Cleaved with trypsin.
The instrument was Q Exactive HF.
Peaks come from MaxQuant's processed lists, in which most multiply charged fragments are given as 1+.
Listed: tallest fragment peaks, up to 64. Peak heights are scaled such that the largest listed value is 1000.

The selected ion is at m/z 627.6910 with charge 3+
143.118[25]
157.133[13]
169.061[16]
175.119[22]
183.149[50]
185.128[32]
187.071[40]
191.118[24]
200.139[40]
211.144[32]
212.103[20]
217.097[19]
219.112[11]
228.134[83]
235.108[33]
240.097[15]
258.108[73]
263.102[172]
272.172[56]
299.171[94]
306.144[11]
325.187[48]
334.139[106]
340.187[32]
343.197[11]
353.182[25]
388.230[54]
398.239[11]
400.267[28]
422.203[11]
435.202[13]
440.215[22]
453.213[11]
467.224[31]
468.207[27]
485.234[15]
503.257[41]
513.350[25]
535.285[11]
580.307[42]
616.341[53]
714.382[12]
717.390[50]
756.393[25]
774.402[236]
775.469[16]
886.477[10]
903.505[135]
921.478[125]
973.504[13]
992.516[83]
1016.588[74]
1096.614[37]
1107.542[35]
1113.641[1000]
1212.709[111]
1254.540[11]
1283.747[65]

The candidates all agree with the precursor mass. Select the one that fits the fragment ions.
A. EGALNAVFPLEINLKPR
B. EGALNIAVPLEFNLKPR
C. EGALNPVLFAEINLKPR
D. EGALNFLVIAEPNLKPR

B - EGALNIAVPLEFNLKPR.

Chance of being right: 99%
Peak assignments: 157.133 int(AL-CO), 169.061 b2-H2O, 175.119 y1, 183.149 int(PL-CO), 185.128 int(AL), 187.071 b2, 200.139 int(LN-CO), 211.144 int(PL), 228.134 int(LN), 240.097 b3-H2O, 258.108 b3, 272.172 y2, 299.171 int(ALN), 340.187 int(PLE), 353.182 b4-H2O, 398.239 int(NIAV), 400.267 y3, 467.224 b5-H2O, 468.207 b5-NH3, 485.234 b5, 513.350 y4, 580.307 b6-H2O, 714.382 int(PLEFNL), 886.477 y7-NH3, 903.505 y7, 1016.588 y8, 1096.614 y9-NH3, 1113.641 y9, 1212.709 y10, 1283.747 y11